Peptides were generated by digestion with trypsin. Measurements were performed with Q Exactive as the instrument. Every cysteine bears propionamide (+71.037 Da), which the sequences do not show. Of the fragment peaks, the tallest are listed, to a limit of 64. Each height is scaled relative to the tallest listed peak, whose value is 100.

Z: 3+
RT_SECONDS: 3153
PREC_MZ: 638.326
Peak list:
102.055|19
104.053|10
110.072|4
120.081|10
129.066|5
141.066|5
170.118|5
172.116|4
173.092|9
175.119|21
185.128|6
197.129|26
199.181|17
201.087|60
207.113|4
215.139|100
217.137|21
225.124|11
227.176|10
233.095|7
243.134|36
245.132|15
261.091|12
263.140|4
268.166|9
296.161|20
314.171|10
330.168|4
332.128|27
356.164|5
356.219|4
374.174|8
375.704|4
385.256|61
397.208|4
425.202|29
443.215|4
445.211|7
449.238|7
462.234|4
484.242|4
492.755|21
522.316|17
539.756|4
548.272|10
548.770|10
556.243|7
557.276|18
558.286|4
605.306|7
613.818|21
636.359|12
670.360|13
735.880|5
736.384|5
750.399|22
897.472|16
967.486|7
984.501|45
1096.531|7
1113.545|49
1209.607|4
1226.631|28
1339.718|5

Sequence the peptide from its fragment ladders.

A precursor at m/z 638.326 with charge 3+ means a neutral mass of 1911.956 Da.

y ions: C-terminus first, starting mass water plus a proton (19.018):
y1 175.119: +156.101 = R
y3 385.256: +210.137 = a gap (could be L/I + P, in either order)
y4 522.316: +137.060 = H
y5 636.359: +114.043 = N
y6 750.399: +114.040 = N
y7 897.472: +147.073 = F
y8 984.501: +87.029 = S
y9 1113.545: +129.044 = E
y10 1226.631: +113.086 = L/I
y11 1339.718: +113.087 = L/I
Gap from the last y ion to MH+: 573.25 = a gap, left open

b ladder (N-terminus first), start = proton (1.007):
b2 243.134: +242.127 = a gap (could be E + L/I, or K + N, in either order)
b3 314.171: +71.037 = A
b4 443.215: +129.044 = E

Given the precursor mass, the b ion at 443.215 and the y ion at 1339.718 break bonds that are 131.04 apart: M

Together the steps give <gap 242.127>AEMLLESFNNH<gap 210.137>R, with each open stretch written as its mass. Mass does not tell L from I, so L stands for either.

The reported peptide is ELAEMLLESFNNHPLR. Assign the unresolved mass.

- EL: calculated 242.127, observed 242.127
- PL: calculated 210.137, observed 210.137
Total: 1911.951 Da calculated, 1911.956 Da from the precursor.

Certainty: high, 99%
Fragment ions:
175.119	y1
385.256	y3
522.316	y4
636.359	y5
750.399	y6
375.704	y6^2
897.472	y7
449.238	y7^2
984.501	y8
492.755	y8^2
1113.545	y9
557.276	y9^2
1226.631	y10
613.818	y10^2
1339.718	y11
670.360	y11^2
735.880	y12^2
243.134	b2
314.171	b3
443.215	b4
484.242	y8-NH3^2
548.272	y9-H2O^2
1209.607	y10-NH3
605.306	y10-NH3^2
225.124	b2-H2O
296.161	b3-H2O
425.202	b4-H2O
556.243	b5-H2O
102.055	a1
215.139	a2
173.092	int AE-CO
185.128	int LA
199.181	int LL-CO
201.087	int AE
217.137	int ML-CO
227.176	int LL
233.095	int EM-CO
245.132	int ML
261.091	int EM
330.168	int LES
332.128	int AEM
356.164	int EML-H2O
356.219	int LLE
374.174	int EML
445.211	int LAEM
104.053	immonium M
110.072	immonium H
120.081	immonium F
548.770	y9-H2O^2 M+1
736.384	y12^2 M+1